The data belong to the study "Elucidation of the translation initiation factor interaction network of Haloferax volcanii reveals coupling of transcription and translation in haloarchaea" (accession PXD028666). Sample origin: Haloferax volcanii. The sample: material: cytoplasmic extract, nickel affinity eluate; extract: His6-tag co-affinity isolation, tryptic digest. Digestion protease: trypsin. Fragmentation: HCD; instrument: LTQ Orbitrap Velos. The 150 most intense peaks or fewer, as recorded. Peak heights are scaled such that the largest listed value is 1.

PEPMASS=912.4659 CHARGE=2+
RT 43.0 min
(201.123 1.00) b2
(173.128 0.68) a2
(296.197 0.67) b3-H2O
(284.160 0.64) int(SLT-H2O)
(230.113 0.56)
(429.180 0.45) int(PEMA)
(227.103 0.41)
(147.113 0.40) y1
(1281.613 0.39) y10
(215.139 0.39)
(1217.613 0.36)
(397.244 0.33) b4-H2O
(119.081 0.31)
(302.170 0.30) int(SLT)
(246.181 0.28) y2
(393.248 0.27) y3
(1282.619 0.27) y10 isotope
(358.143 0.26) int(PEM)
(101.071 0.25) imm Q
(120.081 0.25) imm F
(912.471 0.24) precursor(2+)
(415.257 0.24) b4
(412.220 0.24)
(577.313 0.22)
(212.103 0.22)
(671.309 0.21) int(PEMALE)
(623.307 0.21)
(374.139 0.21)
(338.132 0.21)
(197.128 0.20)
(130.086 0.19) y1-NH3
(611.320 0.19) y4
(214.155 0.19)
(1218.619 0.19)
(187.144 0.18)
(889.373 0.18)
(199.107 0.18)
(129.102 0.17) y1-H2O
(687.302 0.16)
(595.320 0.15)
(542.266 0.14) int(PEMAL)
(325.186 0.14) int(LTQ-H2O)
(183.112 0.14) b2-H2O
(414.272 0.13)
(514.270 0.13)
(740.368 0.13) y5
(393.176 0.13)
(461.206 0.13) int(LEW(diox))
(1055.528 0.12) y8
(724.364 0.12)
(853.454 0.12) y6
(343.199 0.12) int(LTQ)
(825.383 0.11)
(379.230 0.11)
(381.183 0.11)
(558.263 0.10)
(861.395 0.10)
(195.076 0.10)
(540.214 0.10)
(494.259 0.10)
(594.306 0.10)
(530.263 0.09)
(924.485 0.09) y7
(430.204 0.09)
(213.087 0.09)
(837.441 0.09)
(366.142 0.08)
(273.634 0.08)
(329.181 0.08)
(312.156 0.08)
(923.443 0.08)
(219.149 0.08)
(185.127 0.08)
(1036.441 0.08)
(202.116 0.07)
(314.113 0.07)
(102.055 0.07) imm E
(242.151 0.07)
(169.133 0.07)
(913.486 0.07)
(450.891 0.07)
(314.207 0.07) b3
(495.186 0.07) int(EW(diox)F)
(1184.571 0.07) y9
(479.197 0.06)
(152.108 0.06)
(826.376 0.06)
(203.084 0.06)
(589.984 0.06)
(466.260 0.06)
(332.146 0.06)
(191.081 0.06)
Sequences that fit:
1. LSLTQPEMALEW(diox)FVK (0.90)
Mods: dioxidation on W12
Calculated mass: 1822.9175 Da
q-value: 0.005
Precursor neutral mass: 1822.917 Da
Order not shown by the fragments: L1-S2